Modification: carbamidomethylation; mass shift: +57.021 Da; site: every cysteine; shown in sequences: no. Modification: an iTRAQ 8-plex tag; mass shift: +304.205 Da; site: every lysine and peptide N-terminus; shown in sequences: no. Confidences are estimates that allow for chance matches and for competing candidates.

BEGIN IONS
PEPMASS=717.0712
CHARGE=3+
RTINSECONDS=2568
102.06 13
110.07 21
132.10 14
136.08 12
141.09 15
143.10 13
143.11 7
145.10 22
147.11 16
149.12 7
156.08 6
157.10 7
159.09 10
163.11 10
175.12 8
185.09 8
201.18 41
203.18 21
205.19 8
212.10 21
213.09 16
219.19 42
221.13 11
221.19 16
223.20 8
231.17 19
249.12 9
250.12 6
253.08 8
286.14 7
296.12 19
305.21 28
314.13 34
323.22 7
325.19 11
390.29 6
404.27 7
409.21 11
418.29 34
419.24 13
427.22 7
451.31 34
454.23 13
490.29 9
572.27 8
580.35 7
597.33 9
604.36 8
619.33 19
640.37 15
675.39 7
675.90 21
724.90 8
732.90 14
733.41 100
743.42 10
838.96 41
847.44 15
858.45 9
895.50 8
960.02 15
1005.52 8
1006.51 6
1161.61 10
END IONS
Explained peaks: 132.10 is y1, 231.17 is y2, 490.29 is b2, 619.33 is b3, 847.44 is b5, 640.37 is b6++, 675.90 is b7++, 733.41 is b8++, 838.96 is b10++, 895.50 is b11++, 960.02 is b12++, 724.90 is b8-NH3++, 325.19 is int(PNL), 454.23 is int(PNLE), 102.06 is immonium E
Top candidate: NAEIDKADPNLEVL
Chance of being right: 99%
Could also be: none
Molecular formula: C80[13C]14H157N23[15N]2O31; Theoretical neutral mass: 2148.1888 Da; Mass error: +1.4 ppm; Share of listed intensity explained: 32%; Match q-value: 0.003; Taxon: Penaeus vannamei; Measured neutral mass: 2148.192 Da; Cleavage: one end was not made by the enzyme

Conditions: Source organism: Penaeus vannamei. Recorded for this sample: material: hepatopancreas; treatment: white spot syndrome virus infection; time: 12 h post infection. Digestion was done with trypsin. Which instrument? Q Exactive HF.